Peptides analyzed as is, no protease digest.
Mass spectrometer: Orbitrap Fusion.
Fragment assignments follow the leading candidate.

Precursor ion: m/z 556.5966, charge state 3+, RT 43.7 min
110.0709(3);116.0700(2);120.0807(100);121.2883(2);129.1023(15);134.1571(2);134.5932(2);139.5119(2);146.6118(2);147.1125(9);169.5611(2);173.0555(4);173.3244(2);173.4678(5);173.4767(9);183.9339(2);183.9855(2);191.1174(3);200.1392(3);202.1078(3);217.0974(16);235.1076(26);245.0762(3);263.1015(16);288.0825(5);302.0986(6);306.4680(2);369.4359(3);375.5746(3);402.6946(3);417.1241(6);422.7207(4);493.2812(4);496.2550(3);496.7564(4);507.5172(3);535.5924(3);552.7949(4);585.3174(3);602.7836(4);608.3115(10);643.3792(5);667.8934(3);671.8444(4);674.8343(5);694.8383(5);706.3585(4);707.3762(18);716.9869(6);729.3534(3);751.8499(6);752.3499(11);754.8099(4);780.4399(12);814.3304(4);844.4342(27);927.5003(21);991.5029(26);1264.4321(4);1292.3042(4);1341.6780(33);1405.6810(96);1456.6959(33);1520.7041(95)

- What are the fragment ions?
  147.1125 y1 +K, 493.2812 y4 +M[+15.9949]AK, 608.3115 y5 +D, 707.3762 y6 +V, 844.4342 y7 +H, 422.7207 y7++, 991.5029 y8 +F, 496.2550 y8++, 552.7949 y9++ +I, 674.8343 y11++ +DE, 1405.6810 y12 +G, 1520.7041 y13 +D, 263.1015 b2 +FD, 129.1023 y1-H2O, 643.3792 y6-CH4SO, 780.4399 y7-CH4SO, 927.5003 y8-CH4SO, 1341.6780 y12-CH4SO, 751.8499 y13-H2O++, 752.3499 y13-NH3++, 235.1076 a2, 173.0555 int(DG), 200.1392 int(AK), 245.0762 int(DE), 288.0825 int(DGD), 302.0986 int(GDE), 417.1241 int(DGDE), 110.0709 immonium H, 120.0807 immonium F

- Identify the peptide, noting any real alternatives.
  FDGDEIFHVDM[+15.9949]AKK
Match confidence: 0.99

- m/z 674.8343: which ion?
  That's y11++ at m/z 674.8343, in other words the last 11 residues (DEIFHVDMAKK), charge 2+.

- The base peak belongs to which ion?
  m/z 120.0807 = immonium F; the immonium ion of phenylalanine.

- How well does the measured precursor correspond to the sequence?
  m/z (calc) = 556.5960; error = +1.1 ppm.

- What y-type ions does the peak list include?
  y1, y4, y5, y6, y7, y8, y9, y11, y12 and y13.